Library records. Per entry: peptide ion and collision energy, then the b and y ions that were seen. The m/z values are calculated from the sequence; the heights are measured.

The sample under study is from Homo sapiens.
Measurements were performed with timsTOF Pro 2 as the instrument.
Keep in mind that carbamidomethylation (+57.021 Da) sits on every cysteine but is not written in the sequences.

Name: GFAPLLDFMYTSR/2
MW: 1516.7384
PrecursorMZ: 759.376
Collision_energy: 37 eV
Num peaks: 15
276.13 26 b(3)
363.20 70 y(3)
373.19 90 b(4)
486.27 60 b(5)
526.26 16 y(4)
599.36 37 b(6)
657.30 35 y(5)
714.38 32 b(7)
804.37 37 y(6)
919.40 27 y(7)
1032.48 100 y(8)
1145.57 30 y(9)
1155.55 14 b(10)
1242.62 52 y(10)
1313.66 28 y(11)

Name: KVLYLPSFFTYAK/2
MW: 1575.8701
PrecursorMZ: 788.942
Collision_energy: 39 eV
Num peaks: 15
228.17 100 b(2)
341.25 56 b(3)
381.21 53 y(3)
482.26 29 y(4)
504.32 29 b(4)
617.40 63 b(5)
629.33 52 y(5)
776.40 26 y(6)
863.43 57 y(7)
948.56 58 b(8)
960.48 85 y(8)
1073.57 34 y(9)
1095.62 11 b(9)
1236.63 60 y(10)
1349.71 55 y(11)

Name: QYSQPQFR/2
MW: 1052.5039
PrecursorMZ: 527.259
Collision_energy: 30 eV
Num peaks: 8
292.13 5 b(2)
322.19 42 y(2)
379.16 24 b(3)
450.25 11 y(3)
547.30 100 y(4)
675.36 23 y(5)
762.39 62 y(6)
925.45 20 y(7)

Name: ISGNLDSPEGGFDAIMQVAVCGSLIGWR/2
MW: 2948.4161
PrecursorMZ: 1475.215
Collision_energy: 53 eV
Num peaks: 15
418.22 67 y(3)
485.27 89 b(5)
531.30 81 y(4)
600.30 61 b(6)
687.33 20 b(7)
788.44 65 y(7)
948.47 100 y(8)
970.45 76 b(10)
1047.54 19 y(9)
1118.58 69 y(10)
1289.56 69 b(13)
1345.70 41 y(12)
1360.60 19 b(14)
1473.69 54 b(15)
1476.74 70 y(13)

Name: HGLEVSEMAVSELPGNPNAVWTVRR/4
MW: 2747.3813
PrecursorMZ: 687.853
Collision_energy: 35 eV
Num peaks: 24
376.68 32 b(7)++
437.21 30 b(4)
442.20 19 b(8)++
477.72 45 b(9)++
501.29 55 y(8)++
527.26 32 b(10)++
531.34 20 y(4)
536.28 60 b(5)
549.81 48 y(9)++
623.31 19 b(6)
635.29 14 b(12)++
635.34 29 y(11)++
683.87 100 y(12)++
740.41 32 y(13)++
752.36 71 b(7)
804.93 17 y(14)++
848.45 22 y(15)++
883.40 27 b(8)
897.98 22 y(16)++
933.50 63 y(17)++
954.43 32 b(9)
1001.56 39 y(8)
1053.50 26 b(10)
1098.62 37 y(9)